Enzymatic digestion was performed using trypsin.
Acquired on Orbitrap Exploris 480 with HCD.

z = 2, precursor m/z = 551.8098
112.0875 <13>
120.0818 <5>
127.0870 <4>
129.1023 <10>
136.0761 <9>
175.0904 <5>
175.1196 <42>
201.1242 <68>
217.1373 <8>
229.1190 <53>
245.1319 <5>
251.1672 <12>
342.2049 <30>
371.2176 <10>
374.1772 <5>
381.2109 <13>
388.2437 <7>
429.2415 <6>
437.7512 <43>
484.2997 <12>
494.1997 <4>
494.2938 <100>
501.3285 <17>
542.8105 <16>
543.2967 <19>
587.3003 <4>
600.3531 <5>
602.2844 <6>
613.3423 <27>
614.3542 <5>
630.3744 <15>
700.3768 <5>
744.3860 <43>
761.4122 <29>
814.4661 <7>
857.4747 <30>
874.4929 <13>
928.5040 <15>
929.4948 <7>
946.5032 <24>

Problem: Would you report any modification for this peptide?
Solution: No, there is none to report.

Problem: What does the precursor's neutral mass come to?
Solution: 1101.605 Da, obtained as 2 × (m/z − 1.00728).

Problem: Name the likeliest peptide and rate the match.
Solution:
- DILMELGRR (secure, 99%)

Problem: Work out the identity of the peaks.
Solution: {"112.09": "imm R-17", "175.12": "y1", "201.12": "a2", "217.14": "int LM-28", "229.12": "b2", "245.13": "int LM", "251.17": "y4^2", "342.20": "b3", "371.22": "y3-17", "374.18": "int LME", "381.21": "y6^2", "388.24": "y3", "429.24": "y7-17^2", "437.75": "y7^2", "484.30": "y4-17", "494.29": "y8^2", "501.33": "y4", "543.30": "p-17^2", "602.28": "b5", "613.34": "y5-17", "630.37": "y5", "744.39": "y6-17", "761.41": "y6", "857.47": "y7-17", "874.49": "y7", "928.50": "b8"}

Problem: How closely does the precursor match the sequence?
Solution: The theoretical value, m/z 551.8055, yields a relative error of +7.8 ppm.

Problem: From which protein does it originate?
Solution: 4-hydroxy-2-oxovalerate aldolase (dmpG, A0A6N7IRD1, Desulfofundulus thermobenzoicus), residues 307 to 315.

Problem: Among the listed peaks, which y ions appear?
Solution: y1, y3, y4, y5, y6, y7 and y8.